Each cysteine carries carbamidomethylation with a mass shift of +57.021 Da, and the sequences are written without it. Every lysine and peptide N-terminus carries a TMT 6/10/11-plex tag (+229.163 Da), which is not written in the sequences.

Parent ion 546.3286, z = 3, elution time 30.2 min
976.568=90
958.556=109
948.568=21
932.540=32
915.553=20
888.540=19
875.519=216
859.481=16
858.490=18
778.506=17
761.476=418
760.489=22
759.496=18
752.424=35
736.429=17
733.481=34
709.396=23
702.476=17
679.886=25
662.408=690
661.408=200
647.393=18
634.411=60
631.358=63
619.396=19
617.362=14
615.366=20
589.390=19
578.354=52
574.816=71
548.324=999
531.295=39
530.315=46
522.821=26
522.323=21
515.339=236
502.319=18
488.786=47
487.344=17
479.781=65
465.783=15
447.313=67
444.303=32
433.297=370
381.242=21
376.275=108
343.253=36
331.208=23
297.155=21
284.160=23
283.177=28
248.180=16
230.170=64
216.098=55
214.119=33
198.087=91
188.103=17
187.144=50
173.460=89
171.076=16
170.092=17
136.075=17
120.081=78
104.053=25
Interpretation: LTAFVNTLN(deam)GK (very strong, 99%)
Formula: C69[13C]8H127N15[15N]2O21
Theoretical neutral mass: 1635.9602 Da
Cleavages seen: 10 of 10
Ions assigned:
mz,ion
120.081,immonium F
188.103,int. NT-CO
198.087,int. NT-H2O
214.119,int. VN
216.098,int. NT
230.170,whole tag
331.208,y4(2+)
343.253,b1
376.275,y1
433.297,y2
444.303,b2
487.344,a3
515.339,b3
530.315,y3-H2O
531.295,y3-NH3
548.324,y3
634.411,a4
661.408,y4
662.408,b4
733.481,a5
761.476,b5
858.490,b6-NH3
875.519,b6
948.568,a7
958.556,b7-H2O
976.568,b7

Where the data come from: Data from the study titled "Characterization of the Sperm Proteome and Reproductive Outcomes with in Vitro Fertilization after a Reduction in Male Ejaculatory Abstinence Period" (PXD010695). This one is from Homo sapiens. Sample conditions: material: sperm from semen; clinical group: normal. The digesting enzyme was trypsin. MS/MS on Orbitrap Fusion, fragmentation by HCD.